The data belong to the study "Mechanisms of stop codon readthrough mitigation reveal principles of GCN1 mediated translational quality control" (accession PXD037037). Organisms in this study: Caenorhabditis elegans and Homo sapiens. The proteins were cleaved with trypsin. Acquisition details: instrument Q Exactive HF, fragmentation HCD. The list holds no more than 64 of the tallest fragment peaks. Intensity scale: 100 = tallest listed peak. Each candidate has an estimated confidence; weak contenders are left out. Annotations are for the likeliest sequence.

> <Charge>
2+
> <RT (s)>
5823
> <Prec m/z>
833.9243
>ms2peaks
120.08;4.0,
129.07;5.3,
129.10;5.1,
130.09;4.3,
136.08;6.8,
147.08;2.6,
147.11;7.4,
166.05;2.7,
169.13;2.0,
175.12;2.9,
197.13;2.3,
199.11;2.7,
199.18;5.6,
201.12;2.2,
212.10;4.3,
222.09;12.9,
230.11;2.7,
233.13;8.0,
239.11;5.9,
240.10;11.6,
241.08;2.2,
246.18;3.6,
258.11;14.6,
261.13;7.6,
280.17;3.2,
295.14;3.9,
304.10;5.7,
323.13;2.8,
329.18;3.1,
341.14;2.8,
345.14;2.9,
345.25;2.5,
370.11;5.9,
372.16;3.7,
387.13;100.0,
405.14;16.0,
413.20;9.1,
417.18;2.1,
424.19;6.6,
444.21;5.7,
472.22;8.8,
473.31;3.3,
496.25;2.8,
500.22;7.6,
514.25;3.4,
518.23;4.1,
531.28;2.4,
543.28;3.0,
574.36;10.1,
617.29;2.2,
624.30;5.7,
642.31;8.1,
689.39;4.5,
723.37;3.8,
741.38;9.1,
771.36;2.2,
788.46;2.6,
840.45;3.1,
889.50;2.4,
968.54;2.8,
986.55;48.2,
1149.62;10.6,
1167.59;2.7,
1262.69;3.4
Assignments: y1 (147.11), y2 (246.18), y3 (345.25), y4 (473.31), y5 (574.36), y6 (689.39), y7 (788.46), y8 (889.50), y9 (986.55), y10 (1149.62), y11 (1262.69), b2 (258.11), b3 (405.14), b4 (518.23), y1-H2O (129.10), y1-NH3 (130.09), y9-H2O (968.54), b2-H2O (240.10), b2-NH3 (241.08), b3-CH4SO (341.14), b3-H2O (387.13), b4-H2O (500.22), b5-CH4SO (617.29), a2 (230.11), int. PT (199.11), int. TV (201.12), int. M[+15.9949]L-CO (233.13), int. M[+15.9949]L (261.13), int. TQV (329.18), int. DTQ (345.14), int. PTVD (413.20), int. M[+15.9949]LY (424.19), int. VDTQ (444.21), int. PTVDT (514.25), int. PTVDTQ (642.31), imm. Y (136.08)
First choice: EQM[+15.9949]LYPTVDTQVVK, 99%
PTMs: oxidation on M3
Molecular formula: C73H119N17O25S
Theoretical neutral mass: 1665.8284 Da
Precursor mass error: +3.4 ppm
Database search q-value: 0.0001
From protein: Protein pat-12 (pat-12, Q95QA6)
Protein's organism: Caenorhabditis elegans
Precursor neutral mass: 1665.834 Da